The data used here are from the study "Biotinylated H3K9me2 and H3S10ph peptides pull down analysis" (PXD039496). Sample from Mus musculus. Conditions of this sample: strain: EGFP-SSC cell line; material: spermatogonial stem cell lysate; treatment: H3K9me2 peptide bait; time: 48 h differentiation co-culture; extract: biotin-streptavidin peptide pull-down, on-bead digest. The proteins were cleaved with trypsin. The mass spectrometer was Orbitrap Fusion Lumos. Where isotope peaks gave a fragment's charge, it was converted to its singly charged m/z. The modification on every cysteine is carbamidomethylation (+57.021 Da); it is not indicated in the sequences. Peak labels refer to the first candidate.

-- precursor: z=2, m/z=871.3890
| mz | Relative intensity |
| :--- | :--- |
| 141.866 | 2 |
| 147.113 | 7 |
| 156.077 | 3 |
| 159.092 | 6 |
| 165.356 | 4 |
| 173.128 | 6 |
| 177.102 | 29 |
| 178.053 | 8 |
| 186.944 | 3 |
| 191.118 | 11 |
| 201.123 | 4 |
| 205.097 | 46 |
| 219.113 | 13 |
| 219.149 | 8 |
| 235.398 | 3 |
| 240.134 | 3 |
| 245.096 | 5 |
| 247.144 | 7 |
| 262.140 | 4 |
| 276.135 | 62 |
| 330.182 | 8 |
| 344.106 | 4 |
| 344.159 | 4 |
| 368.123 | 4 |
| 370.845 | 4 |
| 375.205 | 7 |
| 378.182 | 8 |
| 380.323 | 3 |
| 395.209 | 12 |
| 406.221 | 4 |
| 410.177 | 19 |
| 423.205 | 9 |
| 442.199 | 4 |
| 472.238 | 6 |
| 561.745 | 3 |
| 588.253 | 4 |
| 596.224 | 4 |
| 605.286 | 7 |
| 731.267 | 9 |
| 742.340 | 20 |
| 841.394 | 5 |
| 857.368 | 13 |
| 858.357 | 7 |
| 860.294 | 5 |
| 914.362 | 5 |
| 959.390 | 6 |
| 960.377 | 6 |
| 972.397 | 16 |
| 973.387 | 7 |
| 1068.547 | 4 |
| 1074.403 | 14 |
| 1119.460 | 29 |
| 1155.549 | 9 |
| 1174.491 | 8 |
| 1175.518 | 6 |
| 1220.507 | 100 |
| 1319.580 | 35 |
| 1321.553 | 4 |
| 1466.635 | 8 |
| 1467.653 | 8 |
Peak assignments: y1 147.113, internal-VT-CO 173.128, a2 177.102, internal-FA-CO 191.118, internal-VT 201.123, b2 205.097, internal-FA 219.113, internal-FV-CO 219.149, internal-FV 247.144, y2 262.140, b3 276.135, internal-DDH 368.123, a4 395.209, b4 423.205, y4-H2O 472.238, y5-NH3 588.253, y5 605.286, y6 742.340, y7 857.368, y8 972.397, y9 1119.460, y10 1220.507, y11 1319.580, y12 1466.635
Likeliest peptide: GFAFVTFDDHDT[Formyl]VDK - 85%
Modifications: formylation on T12; Elemental formula: C79H108N18O27; Monoisotopic mass: 1740.7631 Da; Precursor mass error: +0.2 ppm; Share of listed intensity explained: 68%; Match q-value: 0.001; Neutral mass: 1740.763 Da; Stretches of unproven order: G1-F2, D11-V13